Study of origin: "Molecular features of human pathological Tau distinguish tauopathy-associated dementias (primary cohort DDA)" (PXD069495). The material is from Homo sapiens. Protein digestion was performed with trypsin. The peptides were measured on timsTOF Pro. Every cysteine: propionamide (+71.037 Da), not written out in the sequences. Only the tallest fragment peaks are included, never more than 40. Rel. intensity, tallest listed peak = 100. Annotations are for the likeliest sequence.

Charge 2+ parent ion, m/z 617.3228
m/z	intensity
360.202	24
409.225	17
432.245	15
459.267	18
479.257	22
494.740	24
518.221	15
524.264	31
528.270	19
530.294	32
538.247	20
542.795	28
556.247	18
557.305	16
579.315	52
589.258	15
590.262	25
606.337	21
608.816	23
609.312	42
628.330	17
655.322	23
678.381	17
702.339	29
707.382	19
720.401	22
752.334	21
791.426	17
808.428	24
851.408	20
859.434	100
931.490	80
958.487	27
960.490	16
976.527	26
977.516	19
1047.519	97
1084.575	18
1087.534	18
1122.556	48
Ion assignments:
* 432.245 = y4
* 579.315 = y5
* 678.381 = y6
* 931.490 = y9
* 530.294 = y10^2
* 556.247 = b5
* 655.322 = b6
* 958.487 = b9
* 1087.534 = b10
* 409.225 = y8-NH3^2
* 538.247 = b5-H2O
* 608.816 = p-NH3^2
Sequences that fit: {"CKD(-18.01)GVVFGVEK": "85%"}
Modifications: dehydration on D3; Chemical formula: C55H88N14O16S; Theoretical neutral mass: 1232.6223 Da; Bonds covered: 7 of 10; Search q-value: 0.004; From protein: Proteasome subunit alpha type-3 (PSMA3, P25788)